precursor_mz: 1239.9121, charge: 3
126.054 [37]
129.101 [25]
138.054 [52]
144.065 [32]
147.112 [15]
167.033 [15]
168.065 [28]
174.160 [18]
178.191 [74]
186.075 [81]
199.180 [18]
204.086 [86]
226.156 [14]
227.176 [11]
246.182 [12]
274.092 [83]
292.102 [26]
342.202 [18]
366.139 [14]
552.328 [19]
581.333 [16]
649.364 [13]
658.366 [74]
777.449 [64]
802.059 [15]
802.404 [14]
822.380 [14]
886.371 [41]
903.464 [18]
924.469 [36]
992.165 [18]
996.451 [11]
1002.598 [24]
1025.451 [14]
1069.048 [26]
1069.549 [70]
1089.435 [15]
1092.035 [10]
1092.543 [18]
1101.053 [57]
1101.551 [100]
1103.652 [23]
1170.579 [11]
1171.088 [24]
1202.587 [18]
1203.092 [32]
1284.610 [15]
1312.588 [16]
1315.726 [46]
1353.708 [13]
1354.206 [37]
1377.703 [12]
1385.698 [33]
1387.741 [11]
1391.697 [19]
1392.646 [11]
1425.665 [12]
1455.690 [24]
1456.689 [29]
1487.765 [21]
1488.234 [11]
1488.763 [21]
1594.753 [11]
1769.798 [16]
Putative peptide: LLDLDPRPTM[Oxidation]DGDPDTPKPVSFTVK and O-linked sugar of composition HexNAc1Hex1NeuAc2 (+947.323 Da), position not fixed by the fragments
Conf.: highly likely
Peak annotations: 1101.551 is y20^2 13C, 204.086 is oxonium HexNAc, 274.092 is oxonium NeuAc-H2O, 186.075 is oxonium HexNAc-H2O, 658.366 is y12^2, 777.449 is y7, 1101.053 is y20^2, 138.054 is oxonium HexNAc fragment, 1315.726 is y12, 1385.698 is Y0^2, 144.065 is oxonium HexNAc fragment, 1456.689 is b13 13C, 168.065 is oxonium HexNAc-2H2O, 292.102 is oxonium NeuAc, 1069.048 is y20-CH4SO^2, 129.101 is y1-H2O, 1002.598 is y9, 1455.690 is b13, 1103.652 is y10, 1488.763 is y14 13C, 1487.765 is y14, 552.328 is y10^2, 342.202 is b3, 1092.543 is y20-NH3^2, 199.180 is a2, 581.333 is y5, 147.112 is y1, 226.156 is internal-PK, 366.139 is oxonium HexHexNAc, 649.364 is b6-H2O, 246.182 is y2, 227.176 is b2, 1092.035 is y20-H2O^2

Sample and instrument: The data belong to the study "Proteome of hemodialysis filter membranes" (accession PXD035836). The sample was prepared from Homo sapiens. Experimental condition: material: hemodialysis membrane eluate; clinical group: end stage renal disease; treatment: hemodialysis; extract: chaotropic buffer elution; method: Orbitrap Fusion Lumos. Protein cleavage by trypsin. Fragmented by HCD.